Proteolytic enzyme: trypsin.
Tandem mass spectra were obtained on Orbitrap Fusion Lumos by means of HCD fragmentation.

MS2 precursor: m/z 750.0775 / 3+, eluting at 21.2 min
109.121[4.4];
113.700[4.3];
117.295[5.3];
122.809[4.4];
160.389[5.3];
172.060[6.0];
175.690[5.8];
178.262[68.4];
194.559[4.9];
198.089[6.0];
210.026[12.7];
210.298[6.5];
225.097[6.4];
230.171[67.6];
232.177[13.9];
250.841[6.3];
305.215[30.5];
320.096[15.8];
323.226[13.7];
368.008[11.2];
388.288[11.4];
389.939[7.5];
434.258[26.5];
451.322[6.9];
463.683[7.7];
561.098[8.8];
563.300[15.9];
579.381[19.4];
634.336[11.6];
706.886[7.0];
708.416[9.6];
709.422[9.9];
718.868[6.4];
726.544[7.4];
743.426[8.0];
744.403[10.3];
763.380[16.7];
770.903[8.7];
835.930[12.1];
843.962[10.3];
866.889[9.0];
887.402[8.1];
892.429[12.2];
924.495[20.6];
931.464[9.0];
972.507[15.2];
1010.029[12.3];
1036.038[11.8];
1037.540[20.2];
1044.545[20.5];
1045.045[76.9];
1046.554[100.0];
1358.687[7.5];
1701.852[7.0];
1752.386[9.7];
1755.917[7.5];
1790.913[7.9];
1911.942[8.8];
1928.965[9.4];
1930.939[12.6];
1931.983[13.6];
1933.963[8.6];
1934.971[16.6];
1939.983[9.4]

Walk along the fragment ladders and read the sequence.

Precursor: m/z 750.0775; charge: 3+; neutral mass: 2247.211 Da.

y ions read from the C-terminal end; the starting point is water plus a proton (19.018):
y2 579.381: +560.363 = possibly K(+304.21) + Q
y3 708.416: +129.035 = E
y5 924.495: +216.079 = possibly D + T, or E + S
Subtracting the last y ion from MH+: 1323.72 = a gap that this step does not resolve

b ladder, starting at 1.007 for a proton, read from the N-terminus:
b1 434.258: +433.251 = E with the terminal +304.21
b2 563.300: +129.042 = E
b3 634.336: +71.036 = A
b4 763.380: +129.044 = E
b5 892.429: +129.049 = E

Given the precursor mass, the b ion at 892.429 and the y ion at 924.495 break bonds that are 432.30 apart: K(+304.21)

Reading, N- to C-terminus: [+304.2071]-EEAEEK[+304.2071]<216.079>E<560.363> (unresolved stretches are given as masses).

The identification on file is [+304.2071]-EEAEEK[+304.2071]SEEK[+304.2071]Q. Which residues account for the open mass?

SE weighs 216.075, for the gap of 216.079.
K[+304.2071]Q weighs 560.361, for the gap of 560.363.
The whole peptide comes to 2247.205 Da, against 2247.211 measured.

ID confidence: high, 99%
Fragment matches:
| m/z | ion |
|---|---|
| 305.22 | whole tag |
| 434.26 | b1 |
| 924.50 | y5 |
| 579.38 | y2 |
| 763.38 | b4 |
| 563.30 | b2 |
| 892.43 | b5 |
| 634.34 | b3 |
| 744.40 | precursor-NH3+++ |
| 708.42 | y3 |
| 770.90 | b8++ |
| 743.43 | y7++ |